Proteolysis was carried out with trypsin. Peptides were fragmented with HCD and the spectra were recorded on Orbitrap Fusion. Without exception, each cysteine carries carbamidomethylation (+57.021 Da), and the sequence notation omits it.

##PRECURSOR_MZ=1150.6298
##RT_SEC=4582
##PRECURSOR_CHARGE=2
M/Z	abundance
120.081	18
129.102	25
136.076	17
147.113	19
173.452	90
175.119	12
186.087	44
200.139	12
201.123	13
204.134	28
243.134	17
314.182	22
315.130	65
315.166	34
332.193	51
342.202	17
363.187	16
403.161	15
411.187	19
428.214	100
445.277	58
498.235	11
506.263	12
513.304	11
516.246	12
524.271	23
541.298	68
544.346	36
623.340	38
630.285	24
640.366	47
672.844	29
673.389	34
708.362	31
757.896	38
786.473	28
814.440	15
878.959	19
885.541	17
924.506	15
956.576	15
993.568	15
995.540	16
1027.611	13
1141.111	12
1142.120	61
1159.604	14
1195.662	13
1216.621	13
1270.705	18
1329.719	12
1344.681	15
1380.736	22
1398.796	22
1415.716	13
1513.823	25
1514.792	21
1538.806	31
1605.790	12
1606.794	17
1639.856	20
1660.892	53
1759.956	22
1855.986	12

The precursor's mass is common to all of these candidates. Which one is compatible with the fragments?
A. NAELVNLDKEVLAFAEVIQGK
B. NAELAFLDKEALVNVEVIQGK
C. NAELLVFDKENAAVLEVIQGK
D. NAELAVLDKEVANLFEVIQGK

C, sequence NAELLVFDKENAAVLEVIQGK.

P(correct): 99%
Marked peaks:
imm F: 120.081
y1-H2O: 129.102
y1: 147.113
b2: 186.087
y2: 204.134
internal-EL: 243.134
y3-H2O: 314.182
b3: 315.130
y3-NH3: 315.166
y3: 332.193
internal-VLE: 342.202
b4-NH3: 411.187
b4: 428.214
y4: 445.277
a5: 513.304
b5-NH3: 524.271
b5: 541.298
y5: 544.346
b6-NH3: 623.340
b6: 640.366
b12++: 672.844
y6: 673.389
b13++: 708.362
b14++: 757.896
y7: 786.473
b15++: 814.440
b16++: 878.959
y8: 885.541
y9: 956.576
y18++: 993.568
y10: 1027.611
p-NH3++: 1142.120
b10: 1159.604
y12: 1270.705
b12: 1344.681
y13: 1398.796
b13: 1415.716
y14: 1513.823
b14: 1514.792
y15: 1660.892
y16: 1759.956
b17: 1855.986
Probable second peptide in the scan: EGFSIQTGTGGASLATTVFLSEK (2+, m/z 1151.09): y3 363.187, y8 924.506, y9 995.540, y11 1195.662, y14 1380.736, y16 1538.806, y17 1639.856